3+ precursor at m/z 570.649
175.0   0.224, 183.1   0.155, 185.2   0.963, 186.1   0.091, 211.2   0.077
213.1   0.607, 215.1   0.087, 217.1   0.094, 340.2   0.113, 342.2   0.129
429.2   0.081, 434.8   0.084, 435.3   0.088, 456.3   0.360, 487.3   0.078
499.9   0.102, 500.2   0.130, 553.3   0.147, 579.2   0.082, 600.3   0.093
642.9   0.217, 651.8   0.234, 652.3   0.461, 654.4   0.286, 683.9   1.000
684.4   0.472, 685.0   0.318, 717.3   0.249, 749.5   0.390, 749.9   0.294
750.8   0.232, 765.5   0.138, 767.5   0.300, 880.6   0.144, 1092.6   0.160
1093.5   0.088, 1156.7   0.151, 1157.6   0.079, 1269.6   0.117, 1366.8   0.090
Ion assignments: 175.0 [y1], 553.3 [y4], 654.4 [y5], 767.5 [y6], 880.6 [y7], 1156.7 [y9], 1269.6 [y10], 1366.8 [y11], 683.9 [y11++], 456.3 [y11+++], 749.5 [y12++], 500.2 [y12+++], 213.1 [b2], 342.2 [b6++], 1157.6 [b10], 185.2 [a2], 579.2 [b10++ or y9++]
Likeliest peptide: VIMPLEM[Oxidation]ILTSYKR (0.99)
Monoisotopic mass: 1708.9256 Da; Share of listed intensity explained: 56%

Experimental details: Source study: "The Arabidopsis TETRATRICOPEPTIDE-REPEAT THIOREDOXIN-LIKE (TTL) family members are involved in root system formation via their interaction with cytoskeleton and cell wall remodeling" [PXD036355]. Material from Arabidopsis thaliana was analysed. The sample: material: seedlings (2-week-old); extract: anti-GFP immunoprecipitate. The sample was digested using trypsin. For these measurements the instrument was Orbitrap Fusion. Fragment masses are of low resolution, good to about 0.5 m/z.